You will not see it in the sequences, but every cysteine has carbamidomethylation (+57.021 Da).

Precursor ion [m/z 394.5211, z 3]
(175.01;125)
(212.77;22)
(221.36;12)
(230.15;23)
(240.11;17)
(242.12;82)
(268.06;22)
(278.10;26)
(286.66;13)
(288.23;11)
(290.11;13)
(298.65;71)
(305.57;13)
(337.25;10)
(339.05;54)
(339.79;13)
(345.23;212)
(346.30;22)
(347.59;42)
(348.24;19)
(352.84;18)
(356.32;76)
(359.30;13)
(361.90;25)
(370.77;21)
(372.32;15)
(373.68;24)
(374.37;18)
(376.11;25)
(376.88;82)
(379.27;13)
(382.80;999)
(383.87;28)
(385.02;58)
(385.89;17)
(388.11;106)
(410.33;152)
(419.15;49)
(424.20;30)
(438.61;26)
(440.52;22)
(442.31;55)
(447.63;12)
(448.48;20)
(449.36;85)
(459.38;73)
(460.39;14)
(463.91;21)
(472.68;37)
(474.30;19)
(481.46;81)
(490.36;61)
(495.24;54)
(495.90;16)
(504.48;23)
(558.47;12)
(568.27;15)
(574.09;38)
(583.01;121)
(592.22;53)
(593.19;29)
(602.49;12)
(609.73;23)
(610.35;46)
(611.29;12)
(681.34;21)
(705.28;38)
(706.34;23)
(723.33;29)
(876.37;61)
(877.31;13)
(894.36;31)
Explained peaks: 175.01 (y1 +R), 345.23 (y3 +GL), 459.38 (y4 +N), 449.36 (y8²⁺), 424.20 (b4), 495.24 (b5 +A), 610.35 (b6 +D), 723.33 (b7 +I), 894.36 (b9 +NG), 442.31 (y4-NH3), 410.33 (b8-H2O²⁺), 460.39 (y4 M+1), 611.29 (b6 M+1)
Likeliest peptide: QGVDADINGLR and an aluminium ion in place of three protons (+23.958 Da), position not fixed by the fragments (prob. 90%)
From protein: Keratin, type I cytoskeletal 9 (KRT9, P35527)
Location: 251-261

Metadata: The sample originates from Homo sapiens. Sample conditions: strain: HEK293T; material: stress granule cores (cells); genotype: Halo-FLAG-G3BP1 expression; treatment: sodium arsenite stress then recovery, VL1 UV crosslinking; dose: 300 µM arsenite, 30 min; extract: anti-FLAG immunoprecipitation of G3BP1-proximal proteins. Digestion enzyme: trypsin. Mass spectrometer LTQ Orbitrap, fragmentation CID. The fragment scans are low resolution (about ±0.5 m/z).